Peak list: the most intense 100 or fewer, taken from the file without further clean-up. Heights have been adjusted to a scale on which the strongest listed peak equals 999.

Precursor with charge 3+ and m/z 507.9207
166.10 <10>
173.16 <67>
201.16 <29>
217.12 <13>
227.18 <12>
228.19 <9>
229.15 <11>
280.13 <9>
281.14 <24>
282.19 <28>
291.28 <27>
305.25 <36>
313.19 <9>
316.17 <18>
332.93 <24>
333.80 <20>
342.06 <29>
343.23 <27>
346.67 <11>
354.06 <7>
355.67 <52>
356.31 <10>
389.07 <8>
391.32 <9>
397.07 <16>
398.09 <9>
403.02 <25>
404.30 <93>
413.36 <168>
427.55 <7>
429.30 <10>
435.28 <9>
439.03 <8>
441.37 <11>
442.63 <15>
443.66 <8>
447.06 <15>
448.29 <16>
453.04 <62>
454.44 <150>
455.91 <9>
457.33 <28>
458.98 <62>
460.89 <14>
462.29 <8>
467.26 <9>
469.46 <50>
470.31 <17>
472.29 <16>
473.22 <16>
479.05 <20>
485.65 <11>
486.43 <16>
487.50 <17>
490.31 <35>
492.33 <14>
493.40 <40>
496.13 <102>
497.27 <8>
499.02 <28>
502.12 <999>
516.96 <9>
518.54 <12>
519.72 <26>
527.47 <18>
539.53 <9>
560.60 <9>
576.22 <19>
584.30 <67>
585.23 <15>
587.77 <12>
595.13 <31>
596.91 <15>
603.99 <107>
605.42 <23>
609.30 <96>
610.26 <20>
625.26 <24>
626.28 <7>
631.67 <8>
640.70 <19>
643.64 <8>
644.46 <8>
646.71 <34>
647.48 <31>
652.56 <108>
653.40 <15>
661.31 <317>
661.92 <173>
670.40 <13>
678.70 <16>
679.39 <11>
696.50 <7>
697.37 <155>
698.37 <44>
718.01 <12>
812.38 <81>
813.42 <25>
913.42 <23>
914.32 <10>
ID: SIDRHTDLDRFF
Confidence: 99%
Competing matches: -
Mods: none; Matched intensity: 60%; Backbone bonds with an ion: 7 of 11; Organism: Homo sapiens
Peaks accounted for: a2 = 173.16, b2 = 201.16, b5 2+ = 305.25, b6 2+ = 355.67, b7-H2O 2+ or b10 3+ = 404.30, b7 2+ = 413.36, y7 2+ = 457.33, p-H2O 3+ = 502.12, y4 = 584.30, y4 M+1 = 585.23, y9 2+ = 603.99, b10 2+ = 605.42, b5 = 609.30, b5 M+1 = 610.26, y10-H2O 2+ = 652.56, y10 2+ = 661.31, y5 = 697.37, y5 M+1 = 698.37, y6 = 812.38, y6 M+1 = 813.42, y7 = 913.42, y7 M+1 = 914.32

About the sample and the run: Sample species: Homo sapiens. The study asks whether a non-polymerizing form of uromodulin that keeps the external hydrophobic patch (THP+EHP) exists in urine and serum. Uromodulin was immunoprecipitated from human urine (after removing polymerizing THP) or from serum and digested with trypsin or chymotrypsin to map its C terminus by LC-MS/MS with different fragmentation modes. Sample details: method: Orbitrap Fusion Lumos, chymotrypsin digest, CID. Proteins were cut into peptides with chymotrypsin. Fragmentation method: CID. MS2 resolution: low (0.5 m/z tolerance).